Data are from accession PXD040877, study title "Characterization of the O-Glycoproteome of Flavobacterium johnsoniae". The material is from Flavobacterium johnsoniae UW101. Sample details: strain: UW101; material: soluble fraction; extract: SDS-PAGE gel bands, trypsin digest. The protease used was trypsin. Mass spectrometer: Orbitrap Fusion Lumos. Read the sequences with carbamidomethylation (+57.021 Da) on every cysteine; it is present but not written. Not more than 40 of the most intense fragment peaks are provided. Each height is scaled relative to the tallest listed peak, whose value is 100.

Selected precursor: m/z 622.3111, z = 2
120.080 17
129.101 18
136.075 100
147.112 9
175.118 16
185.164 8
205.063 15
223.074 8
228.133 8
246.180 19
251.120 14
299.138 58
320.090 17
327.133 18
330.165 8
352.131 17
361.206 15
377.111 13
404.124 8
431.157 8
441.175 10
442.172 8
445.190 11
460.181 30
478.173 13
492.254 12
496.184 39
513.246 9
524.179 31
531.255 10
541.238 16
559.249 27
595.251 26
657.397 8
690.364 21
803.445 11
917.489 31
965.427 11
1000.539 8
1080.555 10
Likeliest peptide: YYNLSEIDVK
Probability correct: 99%
Lower-ranked matches: nothing close
Modifications: none; Calculated mass: 1242.6132 Da; Intensity explained: 47%; Measured neutral mass: 1242.608 Da; Order not shown by the fragments: S5-I7
Peak identities:
129.101,y1-H2O
136.075,imm(Y)
147.112,y1
228.133,internal NL
246.180,y2
299.138,a2
327.133,b2
330.165,internal LSE
361.206,y3
441.175,b3
445.190,internal SEID
690.364,y6
803.445,y7
917.489,y8
1080.555,y9